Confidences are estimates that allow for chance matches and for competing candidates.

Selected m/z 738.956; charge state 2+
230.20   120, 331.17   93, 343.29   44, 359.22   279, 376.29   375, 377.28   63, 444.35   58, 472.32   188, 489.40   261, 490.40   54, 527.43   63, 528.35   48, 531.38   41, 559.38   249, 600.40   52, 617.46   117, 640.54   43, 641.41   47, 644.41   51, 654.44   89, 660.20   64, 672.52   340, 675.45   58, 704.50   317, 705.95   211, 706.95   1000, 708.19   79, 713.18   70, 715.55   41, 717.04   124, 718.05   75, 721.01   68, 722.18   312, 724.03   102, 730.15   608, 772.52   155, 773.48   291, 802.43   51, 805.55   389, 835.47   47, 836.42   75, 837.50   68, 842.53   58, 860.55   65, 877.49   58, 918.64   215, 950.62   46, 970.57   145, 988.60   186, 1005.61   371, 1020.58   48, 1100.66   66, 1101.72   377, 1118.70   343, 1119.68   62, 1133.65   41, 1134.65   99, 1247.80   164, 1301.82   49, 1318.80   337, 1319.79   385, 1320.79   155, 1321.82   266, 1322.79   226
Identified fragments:
mz,ion
730.15,prec-H2O^2+
805.55,y5
1101.72,b8
376.29,y1
1005.61,y7
1118.70,y8
672.52,b4
704.50,y4
773.48,b5
359.22,b1
489.40,y2
559.38,b3
918.64,y6
472.32,b2
988.60,b7
970.57,b7-H2O
617.46,y3
331.17,a1
654.44,b4-H2O
1100.66,y8-H2O
860.55,b6
377.28,y1 M+1
1119.68,y8 M+1
842.53,b6-H2O
444.35,a2
490.40,y2 M+1
600.40,y3-NH3
644.41,a4
531.38,a3
Leading candidate: (tmt)-ELSLTSQLK(tmt), 99%
Modified residues: a TMT 6/10/11-plex tag on the N-terminus and a TMT 6/10/11-plex tag on K9
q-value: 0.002
Protein: CST complex subunit STN1 (STN1, Q9H668)
Location: 106-114
Taxon: Homo sapiens
Observed mass: 1475.897 Da
Residues whose order the peaks leave open: none

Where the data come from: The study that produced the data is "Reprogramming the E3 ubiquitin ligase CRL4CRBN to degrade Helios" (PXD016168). organism=Homo sapiens. Sample details: run type: fraction series; strain: Jurkat; material: cells; health: T-cell acute lymphoblastic leukemia cell line; time: 4 hours; tmt channels: vehicle (DMSO) x3, ALV1 1 µM, ALV2 1 µM; fraction: 9. The peptides come from proteins digested with trypsin. The measurements used Orbitrap Fusion Lumos as the mass spectrometer and CID for fragmentation. The fragment scans are low resolution (about ±0.5 m/z).